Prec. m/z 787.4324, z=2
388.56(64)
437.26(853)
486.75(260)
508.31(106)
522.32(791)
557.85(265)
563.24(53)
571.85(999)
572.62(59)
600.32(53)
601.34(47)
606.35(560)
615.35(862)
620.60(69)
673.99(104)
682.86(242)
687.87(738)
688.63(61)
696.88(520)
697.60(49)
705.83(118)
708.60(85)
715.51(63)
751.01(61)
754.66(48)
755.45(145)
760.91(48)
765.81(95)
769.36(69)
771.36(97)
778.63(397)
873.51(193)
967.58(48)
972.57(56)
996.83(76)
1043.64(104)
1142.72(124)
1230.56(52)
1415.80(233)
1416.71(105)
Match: [TMT6plex]-NGK[TMT6plex]DVAVSYY, 99%
Modified residues: a TMT 6/10/11-plex tag on the N-terminus and a TMT 6/10/11-plex tag on K3
Molecular formula: C66[13C]8H114N14[15N]2O21
Calculated mass: 1572.8554 Da
Precursor error: -3.2 ppm
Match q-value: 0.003
Observed mass: 1572.850 Da
Peptide ends: one end was not made by the enzyme
Peak identities: b5^2 (486.75), b6^2 (522.32), b7^2 (571.85), b8^2 (615.35), b9^2 (696.88), precursor-H2O^2 (778.63), b4 (873.51), b5 (972.57), b6 (1043.64), b7 (1142.72), y9 (1230.56)

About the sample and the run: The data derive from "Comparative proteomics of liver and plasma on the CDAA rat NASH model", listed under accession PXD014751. Organism(s): Rattus norvegicus. Experimental condition: strain: Han Wistar (RjHan:WI); time: 12 weeks on diet; diet: CDAA and CSAA animals mixed in one TMT plex. Enzyme: trypsin. For these measurements the instrument was Orbitrap Fusion Lumos and fragmentation was done by CID. Fragment tolerance: 0.5 m/z.